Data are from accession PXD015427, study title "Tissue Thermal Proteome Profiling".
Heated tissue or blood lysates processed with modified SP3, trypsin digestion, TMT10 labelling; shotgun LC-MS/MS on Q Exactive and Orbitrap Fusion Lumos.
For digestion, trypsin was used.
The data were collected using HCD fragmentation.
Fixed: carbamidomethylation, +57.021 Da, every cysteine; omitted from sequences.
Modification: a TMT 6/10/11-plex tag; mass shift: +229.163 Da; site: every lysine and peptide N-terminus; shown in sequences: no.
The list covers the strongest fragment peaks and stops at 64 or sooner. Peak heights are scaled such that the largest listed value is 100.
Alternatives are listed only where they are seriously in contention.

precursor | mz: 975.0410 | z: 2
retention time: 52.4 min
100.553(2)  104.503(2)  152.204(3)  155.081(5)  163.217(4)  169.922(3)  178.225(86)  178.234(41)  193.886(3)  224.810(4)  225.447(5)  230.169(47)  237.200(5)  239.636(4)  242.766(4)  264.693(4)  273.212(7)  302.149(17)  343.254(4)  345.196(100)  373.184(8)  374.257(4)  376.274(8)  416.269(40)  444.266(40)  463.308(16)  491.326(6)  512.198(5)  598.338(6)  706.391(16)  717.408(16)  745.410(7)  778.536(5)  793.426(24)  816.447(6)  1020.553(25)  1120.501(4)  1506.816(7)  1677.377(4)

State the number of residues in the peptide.
Peptide length = 16 residues.

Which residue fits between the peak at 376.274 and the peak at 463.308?
Difference 87.034, in line with serine (S) (residue mass 87.032).

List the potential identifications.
{"DVPGFAIGGLSGGESK": "99%"}

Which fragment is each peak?
- int PG, 155.081
- cleaved tag, 230.169
- int PGF, 302.149
- b1, 345.196
- int PGFA, 373.184
- y1, 376.274
- a2, 416.269
- b2, 444.266
- y2, 463.308
- b4, 598.338
- y5, 706.391
- a5, 717.408
- b5, 745.410
- y6, 793.426
- b6, 816.447
- y9, 1020.553

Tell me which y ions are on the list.
y1, y2, y5, y6 and y9.

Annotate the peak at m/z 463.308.
The ion y2 accounts for m/z 463.308: the last 2 residues (SK), charge 1+.